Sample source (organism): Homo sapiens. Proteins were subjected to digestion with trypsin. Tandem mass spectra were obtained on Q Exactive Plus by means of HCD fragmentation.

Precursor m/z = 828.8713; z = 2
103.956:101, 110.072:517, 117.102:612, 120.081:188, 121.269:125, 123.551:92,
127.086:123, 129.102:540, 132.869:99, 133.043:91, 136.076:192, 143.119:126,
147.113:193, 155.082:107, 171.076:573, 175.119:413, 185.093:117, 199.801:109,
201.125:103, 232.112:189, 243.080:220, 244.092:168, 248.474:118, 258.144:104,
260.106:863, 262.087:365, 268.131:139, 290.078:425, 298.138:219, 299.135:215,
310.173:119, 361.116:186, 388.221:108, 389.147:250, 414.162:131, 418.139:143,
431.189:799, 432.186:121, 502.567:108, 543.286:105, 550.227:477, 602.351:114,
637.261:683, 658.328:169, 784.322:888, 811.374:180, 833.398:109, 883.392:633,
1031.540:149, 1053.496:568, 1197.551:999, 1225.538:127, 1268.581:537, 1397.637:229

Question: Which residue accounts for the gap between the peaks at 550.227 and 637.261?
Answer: Difference 87.034, in line with serine (S) (residue mass 87.032).

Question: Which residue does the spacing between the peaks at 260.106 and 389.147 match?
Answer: The step is 129.041; glutamate (E) has residue mass 129.043 and matches it.

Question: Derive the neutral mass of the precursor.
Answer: M = (m/z − 1.00728) × 2 = 1655.728 Da.

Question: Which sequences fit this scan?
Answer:
#1 VC(cam)EAGSGLVFSC(cam)QDK (very high, 99%)

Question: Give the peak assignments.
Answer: 120.081 -> imm F, 129.102 -> y1-H2O, 133.043 -> imm C(cam), 147.113 -> y1, 232.112 -> a2, 244.092 -> internal QD, 258.144 -> internal SGL, 260.106 -> b2, 262.087 -> internal C(cam)E-CO, 290.078 -> internal C(cam)E, 361.116 -> internal C(cam)EA, 389.147 -> b3, 418.139 -> internal C(cam)EAG, 550.227 -> y4, 637.261 -> y5, 784.322 -> y6, 883.392 -> y7, 1053.496 -> y9, 1197.551 -> y11, 1268.581 -> y12, 1397.637 -> y13